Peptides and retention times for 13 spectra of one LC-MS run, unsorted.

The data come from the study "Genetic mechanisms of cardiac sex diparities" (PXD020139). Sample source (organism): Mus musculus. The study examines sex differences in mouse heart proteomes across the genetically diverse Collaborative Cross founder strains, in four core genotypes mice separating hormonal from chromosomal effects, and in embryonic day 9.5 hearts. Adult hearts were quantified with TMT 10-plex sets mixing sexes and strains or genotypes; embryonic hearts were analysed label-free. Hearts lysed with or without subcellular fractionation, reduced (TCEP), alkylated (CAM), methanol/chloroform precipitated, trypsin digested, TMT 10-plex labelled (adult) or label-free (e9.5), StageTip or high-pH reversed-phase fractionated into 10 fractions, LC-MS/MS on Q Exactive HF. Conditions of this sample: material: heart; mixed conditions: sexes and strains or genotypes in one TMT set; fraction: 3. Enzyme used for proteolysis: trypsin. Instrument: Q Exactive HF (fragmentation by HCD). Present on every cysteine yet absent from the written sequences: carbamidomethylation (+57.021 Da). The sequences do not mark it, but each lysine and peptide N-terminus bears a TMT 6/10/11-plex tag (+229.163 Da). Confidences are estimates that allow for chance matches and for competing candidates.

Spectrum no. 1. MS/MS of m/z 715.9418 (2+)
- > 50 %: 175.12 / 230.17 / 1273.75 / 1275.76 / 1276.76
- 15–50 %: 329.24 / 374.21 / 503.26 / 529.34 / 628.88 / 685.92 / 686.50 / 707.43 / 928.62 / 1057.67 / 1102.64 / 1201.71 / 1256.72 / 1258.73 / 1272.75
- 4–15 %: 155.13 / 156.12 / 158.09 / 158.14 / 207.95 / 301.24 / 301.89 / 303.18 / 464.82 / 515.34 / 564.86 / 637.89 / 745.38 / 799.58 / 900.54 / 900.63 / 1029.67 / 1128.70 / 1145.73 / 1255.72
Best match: VKLEEAQR [firm]
Marked peaks: 158.09 (y1-NH3) | 175.12 (y1) | 230.17 (intact tag) | 301.24 (a1) | 303.18 (y2) | 329.24 (b1) | 374.21 (y3) | 464.82 (b4++) | 503.26 (y4) | 529.34 (b5++) | 564.86 (b6++) | 628.88 (b7++) | 686.50 (b2) | 707.43 (prec-NH3++) | 745.38 (y6) | 799.58 (b3) | 900.63 (a4) | 928.62 (b4) | 1029.67 (a5) | 1057.67 (b5) | 1102.64 (y7) | 1128.70 (b6)
Recorded at 47.9 min

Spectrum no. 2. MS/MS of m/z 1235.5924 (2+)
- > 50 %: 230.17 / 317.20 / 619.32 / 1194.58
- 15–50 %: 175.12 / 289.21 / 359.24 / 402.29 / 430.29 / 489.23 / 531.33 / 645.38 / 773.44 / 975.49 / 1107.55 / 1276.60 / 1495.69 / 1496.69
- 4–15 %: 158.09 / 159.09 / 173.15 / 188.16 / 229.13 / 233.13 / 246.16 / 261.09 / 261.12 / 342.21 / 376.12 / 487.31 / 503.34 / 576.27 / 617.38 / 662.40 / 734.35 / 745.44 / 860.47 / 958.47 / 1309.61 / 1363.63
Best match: SLTNQSDWDSPYLDMELAR [firm]
Marked peaks: 158.09 (y1-NH3) | 159.09 (imm W) | 175.12 (y1) | 229.13 (y2-NH3) | 230.17 (intact tag) | 233.13 (internal PY-CO) | 246.16 (y2) | 261.09 (internal ME) | 261.12 (internal PY) | 289.21 (a1) | 317.20 (b1) | 342.21 (y3-NH3) | 359.24 (y3) | 376.12 (internal DME) | 402.29 (a2) | 430.29 (b2) | 489.23 (internal PYLD) | 503.34 (a3) | 531.33 (b3) | 617.38 (a4) | 619.32 (y5) | 645.38 (b4) | 734.35 (y6) | 745.44 (a5) | 773.44 (b5) | 860.47 (b6) | 958.47 (b7-NH3) | 975.49 (b7) | 1107.55 (y9) | 1194.58 (y10) | 1276.60 (b9) | 1309.61 (y11) | 1363.63 (b10) | 1495.69 (y12) | 1496.69 (y12 13C)
Recorded at 121.1 min

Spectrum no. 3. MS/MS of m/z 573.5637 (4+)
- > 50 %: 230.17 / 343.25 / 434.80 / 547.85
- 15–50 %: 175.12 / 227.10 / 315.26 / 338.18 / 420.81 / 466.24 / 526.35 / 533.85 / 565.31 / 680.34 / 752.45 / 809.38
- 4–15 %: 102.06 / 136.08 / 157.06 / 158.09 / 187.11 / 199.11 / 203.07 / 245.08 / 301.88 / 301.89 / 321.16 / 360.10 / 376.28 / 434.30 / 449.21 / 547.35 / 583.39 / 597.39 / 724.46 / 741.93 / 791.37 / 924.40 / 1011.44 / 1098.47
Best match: LPAKPEVSSDEDVQYR [firm]
Marked peaks: 102.06 (imm E) | 136.08 (imm Y) | 158.09 (y1-NH3) | 175.12 (y1) | 187.11 (internal VS) | 199.11 (internal PE-CO) | 203.07 (internal SD) | 227.10 (internal PE) | 230.17 (intact tag) | 245.08 (internal DE) | 315.26 (a1) | 321.16 (y2-NH3) | 338.18 (y2) | 343.25 (b1) | 360.10 (internal DED) | 434.80 (b4++) | 449.21 (y3-NH3) | 466.24 (y3) | 526.35 (internal PAK) | 547.85 (b6++) | 565.31 (y4) | 597.39 (b7++) | 680.34 (y5) | 741.93 (b10++) | 752.45 (internal PAKPE) | 791.37 (y6-H2O) | 809.38 (y6) | 924.40 (y7) | 1011.44 (y8) | 1098.47 (y9)
Recorded at 84.0 min

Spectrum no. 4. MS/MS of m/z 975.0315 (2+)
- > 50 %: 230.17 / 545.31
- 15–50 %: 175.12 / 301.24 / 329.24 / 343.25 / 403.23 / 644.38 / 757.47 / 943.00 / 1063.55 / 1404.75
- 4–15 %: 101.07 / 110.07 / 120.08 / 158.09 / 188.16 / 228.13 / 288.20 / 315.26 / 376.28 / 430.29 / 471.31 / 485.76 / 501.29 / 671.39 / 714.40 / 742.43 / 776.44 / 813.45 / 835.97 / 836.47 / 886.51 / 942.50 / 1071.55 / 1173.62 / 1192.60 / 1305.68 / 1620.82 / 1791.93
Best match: VTDVIEGTEVQFQVR [firm]
Marked peaks: 101.07 (imm Q) | 120.08 (imm F) | 158.09 (y1-NH3) | 175.12 (y1) | 228.13 (internal VQ) | 230.17 (intact tag) | 301.24 (a1) | 329.24 (b1) | 430.29 (b2) | 545.31 (b3) | 644.38 (b4) | 757.47 (b5) | 776.44 (y6) | 886.51 (b6) | 1063.55 (y9) | 1173.62 (b9) | 1192.60 (y10) | 1305.68 (y11) | 1404.75 (y12) | 1620.82 (y14)
Recorded at 117.0 min

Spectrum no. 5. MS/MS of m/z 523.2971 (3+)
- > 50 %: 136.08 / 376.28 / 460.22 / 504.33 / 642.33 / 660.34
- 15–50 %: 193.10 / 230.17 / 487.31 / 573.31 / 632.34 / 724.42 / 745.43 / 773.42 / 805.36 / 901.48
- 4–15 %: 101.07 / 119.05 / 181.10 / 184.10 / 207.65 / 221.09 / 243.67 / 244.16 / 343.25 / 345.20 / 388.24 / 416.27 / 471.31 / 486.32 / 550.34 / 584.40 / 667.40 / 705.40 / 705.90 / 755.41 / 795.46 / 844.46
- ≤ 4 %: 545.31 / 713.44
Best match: DDLSLAGYQK [firm]
Marked peaks: 101.07 (imm Q) | 136.08 (imm Y) | 193.10 (internal GY-CO) | 221.09 (internal GY) | 230.17 (intact tag) | 244.16 (y2-NH3++) | 345.20 (b1) | 376.28 (y1) | 460.22 (b2) | 486.32 (y2-H2O) | 487.31 (y2-NH3) | 504.33 (y2) | 545.31 (a3) | 573.31 (b3) | 632.34 (a4) | 642.33 (b4-H2O) | 660.34 (b4) | 667.40 (y3) | 724.42 (y4) | 745.43 (a5) | 755.41 (b5-H2O) | 773.42 (b5) | 795.46 (y5) | 844.46 (b6) | 901.48 (b7)
Recorded at 96.6 min

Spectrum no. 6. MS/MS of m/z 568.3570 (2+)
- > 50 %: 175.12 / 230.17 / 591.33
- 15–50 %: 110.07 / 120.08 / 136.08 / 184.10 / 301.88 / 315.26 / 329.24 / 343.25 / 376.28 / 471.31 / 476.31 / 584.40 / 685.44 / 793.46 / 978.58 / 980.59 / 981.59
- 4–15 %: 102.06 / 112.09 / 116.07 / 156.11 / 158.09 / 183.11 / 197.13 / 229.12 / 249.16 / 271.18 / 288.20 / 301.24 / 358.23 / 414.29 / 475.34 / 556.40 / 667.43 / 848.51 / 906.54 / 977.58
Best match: LAGITYLR [firm]
Marked peaks: 112.09 (imm R-NH3) | 136.08 (imm Y) | 158.09 (y1-NH3) | 175.12 (y1) | 230.17 (intact tag) | 271.18 (y2-NH3) | 288.20 (y2) | 315.26 (a1) | 343.25 (b1) | 414.29 (b2) | 471.31 (b3) | 556.40 (a4) | 584.40 (b4) | 667.43 (b5-H2O) | 685.44 (b5) | 793.46 (y7) | 848.51 (b6)
Recorded at 102.0 min

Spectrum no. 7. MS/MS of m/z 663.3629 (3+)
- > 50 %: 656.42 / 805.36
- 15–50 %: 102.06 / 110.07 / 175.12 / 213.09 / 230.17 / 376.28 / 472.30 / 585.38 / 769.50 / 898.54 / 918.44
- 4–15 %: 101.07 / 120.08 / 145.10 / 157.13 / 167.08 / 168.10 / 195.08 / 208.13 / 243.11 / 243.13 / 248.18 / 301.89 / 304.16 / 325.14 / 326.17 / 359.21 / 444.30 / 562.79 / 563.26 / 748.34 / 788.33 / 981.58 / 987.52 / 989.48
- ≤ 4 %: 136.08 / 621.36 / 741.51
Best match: ELLALETALGGQCVER [firm]
Marked peaks: 101.07 (imm Q) | 102.06 (imm E) | 175.12 (y1) | 230.17 (intact tag) | 243.11 (internal GGQ) | 243.13 (internal LE) | 304.16 (y2) | 359.21 (b1) | 444.30 (a2) | 472.30 (b2) | 563.26 (y4) | 585.38 (b3) | 656.42 (b4) | 741.51 (a5) | 748.34 (y6) | 769.50 (b5) | 788.33 (y7-NH3) | 805.36 (y7) | 898.54 (b6) | 918.44 (y8) | 981.58 (b7-H2O) | 989.48 (y9)
Recorded at 121.9 min

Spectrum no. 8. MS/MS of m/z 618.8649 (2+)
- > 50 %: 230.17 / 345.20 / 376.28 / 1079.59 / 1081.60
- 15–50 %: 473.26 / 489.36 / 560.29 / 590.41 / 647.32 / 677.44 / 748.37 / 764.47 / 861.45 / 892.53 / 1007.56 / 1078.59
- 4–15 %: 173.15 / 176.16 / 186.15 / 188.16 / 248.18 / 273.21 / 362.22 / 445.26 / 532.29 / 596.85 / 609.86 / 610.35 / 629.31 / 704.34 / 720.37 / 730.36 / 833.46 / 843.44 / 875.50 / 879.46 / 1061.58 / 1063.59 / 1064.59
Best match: DQSSTLK [firm]
Marked peaks: 230.17 (intact tag) | 345.20 (b1) | 376.28 (y1) | 445.26 (a2) | 473.26 (b2) | 489.36 (y2) | 532.29 (a3) | 560.29 (b3) | 590.41 (y3) | 609.86 (prec-H2O++) | 610.35 (prec-NH3++) | 629.31 (b4-H2O) | 647.32 (b4) | 677.44 (y4) | 720.37 (a5) | 730.36 (b5-H2O) | 748.37 (b5) | 764.47 (y5) | 833.46 (a6) | 843.44 (b6-H2O) | 861.45 (b6) | 875.50 (y6-NH3) | 892.53 (y6)
Recorded at 47.0 min

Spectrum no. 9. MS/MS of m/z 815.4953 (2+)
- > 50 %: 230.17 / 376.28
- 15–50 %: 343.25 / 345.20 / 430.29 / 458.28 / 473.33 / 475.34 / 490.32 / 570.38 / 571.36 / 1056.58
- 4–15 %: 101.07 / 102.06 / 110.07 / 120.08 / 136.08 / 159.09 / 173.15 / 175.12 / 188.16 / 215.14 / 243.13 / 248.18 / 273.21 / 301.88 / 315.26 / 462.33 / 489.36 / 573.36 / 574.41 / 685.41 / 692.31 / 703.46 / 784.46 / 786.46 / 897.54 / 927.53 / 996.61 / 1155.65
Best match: DLLNELEVVK [firm]
Marked peaks: 102.06 (imm E) | 230.17 (intact tag) | 345.20 (b1) | 376.28 (y1) | 430.29 (a2) | 458.28 (b2) | 475.34 (y2) | 571.36 (b3) | 574.41 (y3) | 685.41 (b4) | 703.46 (y4) | 927.53 (b6) | 1056.58 (b7) | 1155.65 (b8)
Recorded at 121.9 min

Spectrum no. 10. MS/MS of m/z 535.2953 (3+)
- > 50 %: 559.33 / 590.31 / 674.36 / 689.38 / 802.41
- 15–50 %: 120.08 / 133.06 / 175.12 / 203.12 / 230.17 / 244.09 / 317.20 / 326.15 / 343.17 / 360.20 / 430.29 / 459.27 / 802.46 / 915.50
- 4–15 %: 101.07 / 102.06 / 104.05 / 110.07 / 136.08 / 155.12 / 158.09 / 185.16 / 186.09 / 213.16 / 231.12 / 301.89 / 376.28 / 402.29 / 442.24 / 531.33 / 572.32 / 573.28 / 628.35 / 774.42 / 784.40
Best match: SLEDQLVMVGQR [firm]
Marked peaks: 101.07 (imm Q) | 102.06 (imm E) | 104.05 (imm M) | 158.09 (y1-NH3) | 175.12 (y1) | 185.16 (internal LV-CO) | 186.09 (internal GQ) | 203.12 (internal VM-CO) | 213.16 (internal LV) | 230.17 (intact tag) | 231.12 (internal VM) | 244.09 (internal DQ) | 317.20 (b1) | 343.17 (y3-NH3) | 360.20 (y3) | 402.29 (a2) | 430.29 (b2) | 442.24 (y4-NH3) | 459.27 (y4) | 531.33 (a3) | 559.33 (b3) | 573.28 (y5-NH3) | 590.31 (y5) | 674.36 (b4) | 689.38 (y6) | 774.42 (a5) | 784.40 (b5-H2O) | 802.41 (b5) | 802.46 (y7) | 915.50 (b6)
Recorded at 98.0 min

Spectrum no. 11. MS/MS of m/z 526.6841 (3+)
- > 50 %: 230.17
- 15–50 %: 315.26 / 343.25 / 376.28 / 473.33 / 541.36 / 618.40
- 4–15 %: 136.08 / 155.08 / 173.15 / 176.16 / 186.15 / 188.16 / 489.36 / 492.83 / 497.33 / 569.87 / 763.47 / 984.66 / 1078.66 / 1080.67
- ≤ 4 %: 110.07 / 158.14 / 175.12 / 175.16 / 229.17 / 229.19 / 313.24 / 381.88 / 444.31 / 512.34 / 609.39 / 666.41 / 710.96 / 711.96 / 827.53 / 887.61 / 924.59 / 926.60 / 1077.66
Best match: LPGPPGKPK [firm]
Marked peaks: 155.08 (internal PG) | 230.17 (intact tag) | 315.26 (a1) | 343.25 (b1) | 376.28 (y1) | 444.31 (y4++) | 473.33 (y2) | 492.83 (y5++) | 497.33 (b3) | 512.34 (internal PGK) | 541.36 (y6++) | 569.87 (y7++) | 609.39 (internal PPGK) | 618.40 (y8++) | 763.47 (internal PGPPGK) | 887.61 (y4) | 984.66 (y5)
Recorded at 70.9 min

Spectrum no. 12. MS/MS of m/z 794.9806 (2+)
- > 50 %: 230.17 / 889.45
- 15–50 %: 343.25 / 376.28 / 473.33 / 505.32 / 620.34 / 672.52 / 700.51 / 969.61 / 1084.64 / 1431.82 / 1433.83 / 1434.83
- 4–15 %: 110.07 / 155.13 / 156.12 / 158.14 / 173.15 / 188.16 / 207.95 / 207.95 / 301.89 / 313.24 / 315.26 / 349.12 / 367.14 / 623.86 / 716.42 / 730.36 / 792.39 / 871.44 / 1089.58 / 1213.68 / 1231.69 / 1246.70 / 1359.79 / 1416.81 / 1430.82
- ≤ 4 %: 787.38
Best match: IKPGDDEK [firm]
Marked peaks: 230.17 (intact tag) | 315.26 (a1) | 343.25 (b1) | 376.28 (y1) | 505.32 (y2) | 620.34 (y3) | 623.86 (y7++) | 672.52 (a2) | 700.51 (b2) | 792.39 (y5) | 871.44 (y6-H2O) | 889.45 (y6) | 969.61 (b5) | 1084.64 (b6) | 1213.68 (b7) | 1246.70 (y7)
Recorded at 54.2 min

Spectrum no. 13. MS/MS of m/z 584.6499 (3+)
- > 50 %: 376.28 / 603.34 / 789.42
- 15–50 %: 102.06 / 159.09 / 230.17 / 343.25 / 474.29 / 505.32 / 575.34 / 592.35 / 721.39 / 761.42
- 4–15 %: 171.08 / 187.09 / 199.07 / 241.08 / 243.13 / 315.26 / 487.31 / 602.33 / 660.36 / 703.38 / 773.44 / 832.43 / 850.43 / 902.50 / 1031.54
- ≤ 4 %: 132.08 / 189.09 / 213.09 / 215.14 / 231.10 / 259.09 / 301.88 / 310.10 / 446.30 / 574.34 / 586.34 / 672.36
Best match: LMEWLEESEK [firm]
Marked peaks: 102.06 (imm E) | 159.09 (imm W) | 215.14 (internal LE-CO) | 230.17 (intact tag) | 231.10 (internal EE-CO) | 241.08 (internal EE-H2O) | 243.13 (internal LE) | 259.09 (internal EE) | 315.26 (a1) | 343.25 (b1) | 376.28 (y1) | 446.30 (a2) | 474.29 (b2) | 487.31 (y2-H2O) | 505.32 (y2) | 574.34 (y3-H2O) | 575.34 (a3) | 592.35 (y3) | 603.34 (b3) | 703.38 (y4-H2O) | 721.39 (y4) | 761.42 (a4) | 789.42 (b4) | 832.43 (y5-H2O) | 850.43 (y5) | 902.50 (b5) | 1031.54 (b6)
Recorded at 124.2 min